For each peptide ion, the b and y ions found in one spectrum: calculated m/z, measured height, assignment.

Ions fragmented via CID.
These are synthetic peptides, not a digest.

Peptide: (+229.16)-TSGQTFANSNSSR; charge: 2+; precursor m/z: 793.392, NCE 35
262.151 / 3 "y2"
331.218 / 34 "b1"
332.654 / 8 "y6++"
349.183 / 9 "y3"
368.173 / 3 "y7++"
418.250 / 25 "b2"
463.226 / 12 "y4"
475.271 / 15 "b3"
492.231 / 8 "y9++"
550.258 / 29 "y5"
556.260 / 3 "y10++"
603.330 / 74 "b4"
628.287 / 14 "y12++"
664.301 / 46 "y6"
704.378 / 77 "b5"
735.338 / 54 "y7"
851.446 / 66 "b6"
882.406 / 68 "y8"
922.483 / 80 "b7"
983.454 / 55 "y9"
1036.526 / 63 "b8"
1111.513 / 22 "y10"
1123.558 / 31 "b9"
1168.534 / 57 "y11"
1237.601 / 31 "b10"
1255.566 / 100 "y12"
1324.633 / 12 "b11"
1411.665 / 43 "b12"

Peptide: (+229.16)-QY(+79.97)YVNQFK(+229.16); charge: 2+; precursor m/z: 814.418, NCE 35
358.229 / 7 "b1"
376.276 / 14 "y1"
523.344 / 14 "y2"
601.258 / 4 "b2"
651.403 / 9 "y3"
764.322 / 45 "b3"
765.446 / 100 "y4"
863.390 / 16 "b4"
864.514 / 8 "y5"
977.433 / 13 "b5"
1027.577 / 10 "y6"
1105.492 / 15 "b6"
1252.560 / 12 "b7"
1270.607 / 11 "y7"

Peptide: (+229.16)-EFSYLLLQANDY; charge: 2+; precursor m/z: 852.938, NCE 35
297.108 / 3 "y2"
359.213 / 3 "b1"
411.151 / 10 "y3"
482.188 / 13 "y4"
506.281 / 6 "b2"
593.313 / 19 "b3"
610.247 / 45 "y5"
723.331 / 63 "y6"
756.377 / 22 "b4"
836.415 / 30 "y7"
869.461 / 31 "b5"
949.499 / 11 "y8"
982.545 / 73 "b6"
1095.629 / 100 "b7"
1112.562 / 3 "y9"
1199.594 / 3 "y10"
1223.687 / 39 "b8"
1294.724 / 16 "b9"
1408.767 / 2 "b10"

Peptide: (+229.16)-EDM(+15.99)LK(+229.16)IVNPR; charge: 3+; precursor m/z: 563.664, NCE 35
474.240 / 75 "b2"
608.376 / 100 "y8++"
709.410 / 50 "b8++"
734.359 / 50 "b4"

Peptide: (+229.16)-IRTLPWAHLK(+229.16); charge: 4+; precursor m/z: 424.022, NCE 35
245.184 / 5 "y2++"
250.181 / 3 "b2++"
300.705 / 2 "b3++"
313.713 / 20 "y3++"
327.534 / 2 "y6+++"
343.254 / 2 "b1"
349.232 / 3 "y4++"
357.247 / 2 "b4++"
376.276 / 73 "y1"
402.243 / 63 "b8+++"
405.774 / 10 "b5++"
439.938 / 10 "b9+++"
442.271 / 1 "y5++"
489.360 / 85 "y2"
490.798 / 29 "y6++"
499.355 / 28 "b2"
534.332 / 100 "b7++"
547.340 / 2 "y7++"
597.863 / 1 "y8++"
602.861 / 62 "b8++"
626.419 / 5 "y3"
697.456 / 1 "y4"
996.619 / 1 "b6"
1067.656 / 3 "b7"

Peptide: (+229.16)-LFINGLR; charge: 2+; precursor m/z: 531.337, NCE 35
175.119 / 26 "y1"
230.137 / 46 "y4++"
288.203 / 1 "y2"
343.254 / 35 "b1"
345.224 / 6 "y3"
459.267 / 11 "y4"
490.323 / 44 "b2"
572.352 / 19 "y5"
603.407 / 41 "b3"
717.450 / 30 "b4"
719.420 / 100 "y6"
774.471 / 63 "b5"
887.555 / 65 "b6"

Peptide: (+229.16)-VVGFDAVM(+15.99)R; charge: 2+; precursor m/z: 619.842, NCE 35
329.239 / 18 "b1"
428.307 / 60 "b2"
485.328 / 4 "b3"
492.260 / 44 "y4"
632.397 / 3 "b4"
747.424 / 100 "b5"
754.355 / 2 "y6"
811.377 / 8 "y7"
818.461 / 10 "b6"
910.445 / 13 "y8"
917.529 / 15 "b7"
1064.565 / 4 "b8"

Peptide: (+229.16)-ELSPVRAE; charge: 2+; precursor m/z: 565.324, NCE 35
219.098 / 4 "y2"
359.213 / 27 "b1"
375.199 / 3 "y3"
456.279 / 100 "b6++"
472.297 / 18 "b2"
474.267 / 1 "y4"
491.798 / 28 "b7++"
559.329 / 28 "b3"
571.320 / 8 "y5"
656.382 / 2 "b4"
658.352 / 21 "y6"
755.450 / 27 "b5"
771.436 / 34 "y7"

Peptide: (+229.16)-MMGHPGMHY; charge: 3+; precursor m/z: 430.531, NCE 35
182.081 / 20 "y1"
302.631 / 84 "y5++"
319.140 / 6 "y2"
343.669 / 76 "b4++"
361.211 / 32 "b1"
392.196 / 2 "b5++"
420.707 / 11 "b6++"
450.181 / 2 "y3"
486.227 / 39 "b7++"
492.251 / 6 "b2"
507.202 / 12 "y4"
549.273 / 61 "b3"
554.756 / 65 "b8++"
604.255 / 100 "y5"
686.332 / 49 "b4"
971.446 / 3 "b7"

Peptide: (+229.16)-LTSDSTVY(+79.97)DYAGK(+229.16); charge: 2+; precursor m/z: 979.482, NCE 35
343.254 / 9 "b1"
376.276 / 22 "y1"
433.297 / 20 "y2"
444.302 / 7 "b2"
504.334 / 8 "y3"
513.231 / 4 "y6++"
531.334 / 8 "b3"
562.765 / 1 "y7++"
613.289 / 1 "y8++"
646.361 / 100 "b4"
667.398 / 66 "y4"
714.318 / 2 "y10++"
733.393 / 10 "b5"
757.834 / 4 "y11++"
782.425 / 11 "y5"
808.358 / 2 "y12++"
834.441 / 9 "b6"
933.509 / 29 "b7"
1025.454 / 17 "y6"
1124.523 / 7 "y7"
1176.539 / 6 "b8"
1225.570 / 9 "y8"
1291.566 / 38 "b9"
1312.602 / 64 "y9"
1427.629 / 8 "y10"
1454.629 / 7 "b10"
1514.661 / 6 "y11"
1525.666 / 9 "b11"
1582.688 / 7 "b12"
1615.709 / 11 "y12"

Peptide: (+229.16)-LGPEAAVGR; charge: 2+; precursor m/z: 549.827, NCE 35
175.119 / 7 "y1"
232.140 / 2 "y2"
301.666 / 1 "y6++"
331.209 / 4 "y3"
343.254 / 38 "b1"
350.193 / 1 "y7++"
400.276 / 24 "b2"
402.246 / 5 "y4"
473.283 / 66 "y5"
497.328 / 2 "b3"
602.326 / 3 "y6"
626.371 / 70 "b4"
697.408 / 23 "b5"
699.378 / 35 "y7"
756.400 / 100 "y8"
768.445 / 53 "b6"
867.514 / 31 "b7"
924.535 / 29 "b8"

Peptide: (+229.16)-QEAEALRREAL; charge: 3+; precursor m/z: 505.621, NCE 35
322.696 / 2 "y5++"
358.229 / 28 "b1"
379.238 / 3 "y6++"
414.756 / 100 "y7++"
479.277 / 2 "y8++"
487.271 / 36 "b2"
488.283 / 16 "y4"
514.796 / 42 "y9++"
558.308 / 11 "b3"
579.317 / 4 "y10++"
592.341 / 3 "b8++"
687.351 / 48 "b4"
692.381 / 2 "b10++"
758.388 / 6 "b5"

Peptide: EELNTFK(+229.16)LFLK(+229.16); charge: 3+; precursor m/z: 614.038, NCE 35
245.184 / 1 "y2++"
259.092 / 2 "b2"
318.718 / 1 "y3++"
372.177 / 4 "b3"
375.260 / 3 "y4++"
376.276 / 57 "y1"
486.219 / 5 "b4"
489.360 / 100 "y2"
546.300 / 17 "b7++"
553.889 / 26 "y5++"
587.267 / 14 "b5"
602.842 / 38 "b8++"
627.423 / 19 "y6++"
636.428 / 45 "y3"
676.377 / 38 "b9++"
677.947 / 24 "y7++"
732.919 / 41 "b10++"
734.336 / 16 "b6"
734.968 / 12 "y8++"
749.512 / 21 "y4"
791.510 / 8 "y9++"

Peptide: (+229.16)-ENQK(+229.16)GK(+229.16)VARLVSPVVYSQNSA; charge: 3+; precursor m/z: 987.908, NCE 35
506.221 / 1 "y5"
669.284 / 3 "y6"
686.929 / 3 "b6++"
736.464 / 3 "b7++"
768.352 / 2 "y7"
771.982 / 3 "b8++"
850.033 / 4 "b9++"
906.575 / 7 "b10++"
956.109 / 21 "b11++"
958.572 / 36 "b4"
964.473 / 7 "y9"
999.625 / 11 "b12++"
1048.151 / 3 "b13++"
1051.505 / 2 "y10"
1097.686 / 34 "b14++"
1147.220 / 100 "b15++"
1150.574 / 2 "y11"
1228.751 / 68 "b16++"
1245.234 / 1 "y19++"
1263.658 / 18 "y12"
1272.267 / 23 "b17++"
1302.255 / 2 "y20++"
1336.297 / 30 "b18++"
1393.318 / 4 "b19++"